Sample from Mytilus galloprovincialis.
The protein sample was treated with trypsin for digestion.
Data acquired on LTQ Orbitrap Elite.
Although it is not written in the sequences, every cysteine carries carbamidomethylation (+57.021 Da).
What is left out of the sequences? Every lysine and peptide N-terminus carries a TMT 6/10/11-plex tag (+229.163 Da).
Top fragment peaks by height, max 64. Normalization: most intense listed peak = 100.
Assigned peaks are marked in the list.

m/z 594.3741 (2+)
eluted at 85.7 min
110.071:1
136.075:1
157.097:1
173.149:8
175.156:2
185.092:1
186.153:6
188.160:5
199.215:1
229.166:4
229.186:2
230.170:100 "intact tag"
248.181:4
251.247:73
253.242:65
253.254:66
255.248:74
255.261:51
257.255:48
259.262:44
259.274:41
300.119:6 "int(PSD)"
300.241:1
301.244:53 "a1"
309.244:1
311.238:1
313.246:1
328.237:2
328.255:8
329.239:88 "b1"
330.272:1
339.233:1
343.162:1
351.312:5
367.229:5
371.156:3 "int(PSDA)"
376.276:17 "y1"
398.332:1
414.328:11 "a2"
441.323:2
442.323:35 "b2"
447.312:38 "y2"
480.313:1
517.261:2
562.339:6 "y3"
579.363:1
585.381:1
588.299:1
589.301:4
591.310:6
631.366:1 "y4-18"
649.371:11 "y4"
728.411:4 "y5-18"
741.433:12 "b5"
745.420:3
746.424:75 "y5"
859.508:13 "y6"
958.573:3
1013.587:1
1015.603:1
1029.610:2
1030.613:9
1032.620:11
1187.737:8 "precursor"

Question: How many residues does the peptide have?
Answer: A total of 7 residues.

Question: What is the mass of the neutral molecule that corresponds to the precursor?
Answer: 1186.734 Da [(m/z − 1.00728) × 2].

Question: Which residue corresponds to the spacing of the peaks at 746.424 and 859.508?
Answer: A residue mass of 113.084, that of leucine or isoleucine (L/I), matches the observed gap of 113.084.

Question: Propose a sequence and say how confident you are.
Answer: VIPSDAK (confidence 0.99)

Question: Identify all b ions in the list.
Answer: b1, b2 and b5.

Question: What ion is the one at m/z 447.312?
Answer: m/z 447.312 = y2; the last 2 residues (AK), charge 1+.

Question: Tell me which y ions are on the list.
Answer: y1, y2, y3, y4, y5 and y6.

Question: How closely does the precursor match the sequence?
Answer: Error in ppm: +0.8 (calculated m/z 594.3736).